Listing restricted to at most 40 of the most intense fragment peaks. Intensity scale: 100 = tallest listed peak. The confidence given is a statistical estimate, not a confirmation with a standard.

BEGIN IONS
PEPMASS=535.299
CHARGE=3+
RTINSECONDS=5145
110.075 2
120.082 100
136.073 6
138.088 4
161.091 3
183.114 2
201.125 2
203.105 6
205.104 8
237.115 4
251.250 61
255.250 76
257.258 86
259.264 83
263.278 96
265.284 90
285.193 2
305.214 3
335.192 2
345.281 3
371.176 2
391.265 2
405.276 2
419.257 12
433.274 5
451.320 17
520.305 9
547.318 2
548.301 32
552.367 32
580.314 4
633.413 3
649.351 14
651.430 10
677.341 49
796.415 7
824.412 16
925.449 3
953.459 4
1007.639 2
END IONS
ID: (+304.21)-NEEFEVTK(+304.21) (99%)
Theoretical neutral mass: 1602.8750 Da; Intensity explained: 35%; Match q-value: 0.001; Order taken from the database: none
Interpreted peaks:
120.082,imm F
305.214,whole tag
391.265,a1
419.257,b1
451.320,y1
520.305,a2
548.301,b2
552.367,y2
649.351,a3
651.430,y3
677.341,b3
796.415,a4
824.412,b4
953.459,b5

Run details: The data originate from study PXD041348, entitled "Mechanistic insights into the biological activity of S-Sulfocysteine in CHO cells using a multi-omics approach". The origin of the sample is Cricetulus griseus. Conditions of this sample: run type: fraction series; strain: CHO-K1 GS; material: cells; extract: tryptic peptides, high pH reversed-phase fraction; fraction: fraction 2. Proteins were digested with trypsin. Measurements were performed with timsTOF Pro as the instrument.